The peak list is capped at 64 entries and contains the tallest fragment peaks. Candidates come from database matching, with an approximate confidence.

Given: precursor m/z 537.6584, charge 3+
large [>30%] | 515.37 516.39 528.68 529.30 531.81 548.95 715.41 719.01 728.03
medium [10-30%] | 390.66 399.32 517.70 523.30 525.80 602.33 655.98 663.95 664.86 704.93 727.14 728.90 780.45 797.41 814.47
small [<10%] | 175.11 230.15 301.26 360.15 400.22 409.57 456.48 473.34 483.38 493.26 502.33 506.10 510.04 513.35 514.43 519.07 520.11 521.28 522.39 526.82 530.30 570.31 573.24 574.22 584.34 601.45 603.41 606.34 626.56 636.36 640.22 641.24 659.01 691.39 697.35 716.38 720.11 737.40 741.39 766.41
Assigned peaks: {"175.11": "y1 +R", "360.15": "y3 +GQ", "797.41": "y7", "399.32": "y7++", "548.95": "y10++ +SLV", "606.34": "y11++ +D", "655.98": "y12++ +V", "301.26": "b1 +(+229.16)-A", "515.37": "b3 +VD", "602.33": "b4 +S", "715.41": "b5 +L", "814.47": "b6 +V", "626.56": "b10++", "719.01": "b12++ +GQ", "570.31": "y5-NH3", "780.45": "y7-NH3", "584.34": "b4-H2O", "697.35": "b5-H2O", "531.81": "precursor-H2O+++", "603.41": "b4 isotope", "716.38": "b5 isotope"}
Assignment: (+229.16)-AVDSLVPIGR(+14.02)GQR
Probability correct: 85%
Other possibilities: something else 15%
Calculated mass: 1609.9467 Da
Share of listed intensity explained: 49%
Bond coverage: 8 of 12
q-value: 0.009
Observed mass: 1609.953 Da
Stretches of unproven order: P7-R10, G11-Q12

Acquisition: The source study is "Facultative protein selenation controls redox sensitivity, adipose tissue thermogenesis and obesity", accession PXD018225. Material from Mus musculus was analysed. Proteins were proteolysed with trypsin. Acquisition details: instrument LTQ Orbitrap Velos, fragmentation CID. Low-resolution MS/MS; allow 0.5 m/z on fragment masses.